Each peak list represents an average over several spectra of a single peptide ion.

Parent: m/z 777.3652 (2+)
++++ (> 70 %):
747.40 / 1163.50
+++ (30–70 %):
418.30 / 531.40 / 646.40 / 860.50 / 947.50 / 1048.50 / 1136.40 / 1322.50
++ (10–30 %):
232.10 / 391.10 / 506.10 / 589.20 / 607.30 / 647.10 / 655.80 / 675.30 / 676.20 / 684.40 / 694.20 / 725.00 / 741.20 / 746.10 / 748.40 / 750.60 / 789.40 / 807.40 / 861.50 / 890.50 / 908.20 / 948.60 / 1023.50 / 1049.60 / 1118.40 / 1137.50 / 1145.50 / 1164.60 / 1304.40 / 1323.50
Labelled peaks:
232.10	y2
391.10	b4
418.30	y3
506.10	b5
531.40	y4
589.20	b6-H2O
607.30	b6
646.40	y5
655.80	y11²⁺
684.40	y12²⁺
694.20	b7
747.40	y6
748.40	y6 M+1
789.40	b8-H2O
807.40	b8
860.50	y7
861.50	y7 M+1
890.50	b9-H2O
908.20	b9
947.50	y8
948.60	y8 M+1
1023.50	b10
1048.50	y9
1049.60	y9 M+1
1118.40	b11-H2O
1136.40	b11
1137.50	b11 M+1
1145.50	y10-H2O
1163.50	y10
1164.60	y10 M+1
1322.50	b12
1323.50	b12 M+1
Leading candidate: DAGFDTSLTDLWGR 99%
Mods: none; Calculated mass: 1552.7158 Da; Explained intensity: 88%; Cleavages seen: 11 of 13; Source protein: Probable lysophospholipase 3 (plb3, O13857); Location: 238-251; Taxon: Schizosaccharomyces pombe

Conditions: Biological source: Schizosaccharomyces pombe. Fragmentation was done with CID. Fragment tolerance: 0.5 m/z.